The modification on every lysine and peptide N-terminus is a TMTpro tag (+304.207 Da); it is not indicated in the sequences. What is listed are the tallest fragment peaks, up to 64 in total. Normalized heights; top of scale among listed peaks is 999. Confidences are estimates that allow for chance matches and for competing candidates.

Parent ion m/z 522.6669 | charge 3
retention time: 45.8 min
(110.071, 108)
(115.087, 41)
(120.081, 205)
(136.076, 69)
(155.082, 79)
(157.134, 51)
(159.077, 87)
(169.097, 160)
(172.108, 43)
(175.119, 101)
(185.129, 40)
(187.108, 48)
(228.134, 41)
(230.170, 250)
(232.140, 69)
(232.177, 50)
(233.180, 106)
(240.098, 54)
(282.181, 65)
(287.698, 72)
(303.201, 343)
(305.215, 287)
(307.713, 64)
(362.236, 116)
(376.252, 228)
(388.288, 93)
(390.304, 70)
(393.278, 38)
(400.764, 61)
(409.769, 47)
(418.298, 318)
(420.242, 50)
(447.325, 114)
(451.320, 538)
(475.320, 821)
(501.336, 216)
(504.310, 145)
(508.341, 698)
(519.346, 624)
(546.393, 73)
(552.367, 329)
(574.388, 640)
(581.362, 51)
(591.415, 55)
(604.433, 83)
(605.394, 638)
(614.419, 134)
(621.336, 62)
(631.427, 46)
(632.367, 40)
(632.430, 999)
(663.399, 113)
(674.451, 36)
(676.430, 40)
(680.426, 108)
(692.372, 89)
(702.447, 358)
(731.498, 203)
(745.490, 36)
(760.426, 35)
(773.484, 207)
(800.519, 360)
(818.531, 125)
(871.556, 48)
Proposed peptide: GLVQALQTK (0.99)
PTMs: only the fixed ones; Formula: C58[13C]14H126N14[15N]4O19; Theoretical neutral mass: 1564.9798 Da; Precursor error: -0.6 ppm; Cleavages seen: 8 of 8; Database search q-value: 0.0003; Protein match: Fatty acid synthase (FASN, P49327); Species: Homo sapiens; Observed mass: 1564.979 Da; Residues the ladder does not order: none
Ions assigned:
475.320,b2
574.388,b3
451.320,y1
702.447,b4
552.367,y2
305.215,intact tag
773.484,b5
362.236,b1
447.325,a2
663.399,y3-NH3
680.426,y3
546.393,a3
674.451,a4
745.490,a5
Further peaks fit a co-eluting peptide: ITLVSAAPGK [z=3] - y2 508.341, b2 519.346, y3 605.394, b3 632.430, y4 676.430, b4 731.498, b5 818.531

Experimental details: Sample origin: Homo sapiens. Experimental condition: strain: LNCaP; material: nuclear lysate. Proteolytic enzyme: trypsin. The instrument in this experiment was Orbitrap Exploris 480; ions were fragmented by HCD.